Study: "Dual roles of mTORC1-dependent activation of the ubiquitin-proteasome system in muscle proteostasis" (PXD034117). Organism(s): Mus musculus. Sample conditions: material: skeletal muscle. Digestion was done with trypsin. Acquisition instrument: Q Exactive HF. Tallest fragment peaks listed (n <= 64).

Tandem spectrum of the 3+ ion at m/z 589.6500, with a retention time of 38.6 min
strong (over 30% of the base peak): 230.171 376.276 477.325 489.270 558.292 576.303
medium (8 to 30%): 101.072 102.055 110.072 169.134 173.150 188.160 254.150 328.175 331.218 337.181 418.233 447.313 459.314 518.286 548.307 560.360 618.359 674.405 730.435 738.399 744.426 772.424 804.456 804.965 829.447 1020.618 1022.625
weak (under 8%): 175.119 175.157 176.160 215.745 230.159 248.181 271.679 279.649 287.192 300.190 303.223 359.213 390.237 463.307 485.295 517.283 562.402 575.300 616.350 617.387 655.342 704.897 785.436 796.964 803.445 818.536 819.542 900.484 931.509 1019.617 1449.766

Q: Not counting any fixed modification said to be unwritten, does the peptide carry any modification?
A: The answer is yes: a TMT 6/10/11-plex tag on the N-terminus, oxidation on M12 and a TMT 6/10/11-plex tag on K14.

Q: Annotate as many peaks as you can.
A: 102.055: imm. E; 230.159: y2-H2O++; 230.171: cleaved tag; 254.150: internal-PVG; 287.192: b1; 376.276: y1; 390.237: a2; 418.233: b2; 459.314: y2-H2O; 477.325: y2; 489.270: b3; 548.307: a4; 558.292: b4-H2O; 560.360: y3-CH4SO; 576.303: b4; 617.387: y4-CH4SO; 655.342: b5-H2O; 674.405: y5-CH4SO; 738.399: y5; 744.426: a6; 772.424: b6; 803.445: y6-CH4SO; 829.447: b7; 900.484: b8; 931.509: y8-CH4SO

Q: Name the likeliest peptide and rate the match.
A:
1. (+229.16)-GMASPVGAEGGM(+15.99)TK(+229.16), probability 0.90

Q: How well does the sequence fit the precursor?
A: Error +9.8 ppm vs. calculated m/z 589.6442.

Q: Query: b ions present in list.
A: b1, b2, b3, b4, b6, b7 and b8.

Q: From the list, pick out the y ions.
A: y1, y2 and y5.